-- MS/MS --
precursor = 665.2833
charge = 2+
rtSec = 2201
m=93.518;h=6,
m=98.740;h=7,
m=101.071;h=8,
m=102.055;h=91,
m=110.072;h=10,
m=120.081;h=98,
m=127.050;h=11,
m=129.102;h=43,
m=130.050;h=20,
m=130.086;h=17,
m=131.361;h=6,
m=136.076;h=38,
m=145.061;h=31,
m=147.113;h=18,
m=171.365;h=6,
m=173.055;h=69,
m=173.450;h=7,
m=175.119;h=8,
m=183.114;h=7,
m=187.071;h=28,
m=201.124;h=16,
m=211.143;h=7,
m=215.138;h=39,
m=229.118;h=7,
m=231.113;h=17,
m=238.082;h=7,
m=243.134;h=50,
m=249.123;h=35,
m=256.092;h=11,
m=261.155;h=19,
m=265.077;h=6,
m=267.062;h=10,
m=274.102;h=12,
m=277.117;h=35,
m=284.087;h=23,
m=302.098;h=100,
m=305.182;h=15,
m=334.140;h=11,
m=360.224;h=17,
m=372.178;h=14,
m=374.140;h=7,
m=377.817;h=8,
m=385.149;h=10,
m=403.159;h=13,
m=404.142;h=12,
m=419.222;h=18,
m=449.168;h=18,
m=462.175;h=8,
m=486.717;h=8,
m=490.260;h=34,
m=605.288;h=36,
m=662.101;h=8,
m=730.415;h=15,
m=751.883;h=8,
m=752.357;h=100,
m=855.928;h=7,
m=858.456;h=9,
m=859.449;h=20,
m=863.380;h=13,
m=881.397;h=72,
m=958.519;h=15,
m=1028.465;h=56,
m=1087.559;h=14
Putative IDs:
1. DGEFEFDANSAK [high]
Modifications: none; Chemical formula: C57H80N14O23; Calculated monoisotopic mass: 1328.5521 Da; Backbone bonds with an ion: 9 of 11; Protein match: LOW QUALITY PROTEIN: apolipophorins-like (LOC103505251, A0A3Q0IJI9); Order taken from the database: D1-G2, S10-A11
Interpreted peaks:
102.055: E immonium
120.081: F immonium
129.102: y_1-H2O
130.086: y_1-NH3
145.061: a_2
147.113: y_1
173.055: b_2
187.071: GE internal
201.124: y_2-NH3
249.123: EF-CO internal
274.102: a_3
277.117: EF internal
284.087: b_3-H2O
302.098: b_3
305.182: y_3
334.140: GEF internal
419.222: y_4
449.168: b_4
490.260: y_5
605.288: y_6
752.357: y_7
863.380: y_8-H2O
881.397: y_8
1028.465: y_9

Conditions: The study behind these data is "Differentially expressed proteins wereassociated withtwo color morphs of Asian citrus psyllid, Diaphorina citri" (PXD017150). Organism: Diaphorina citri. Proteins were cut into peptides with trypsin. What were the spectra measured on? Q Exactive.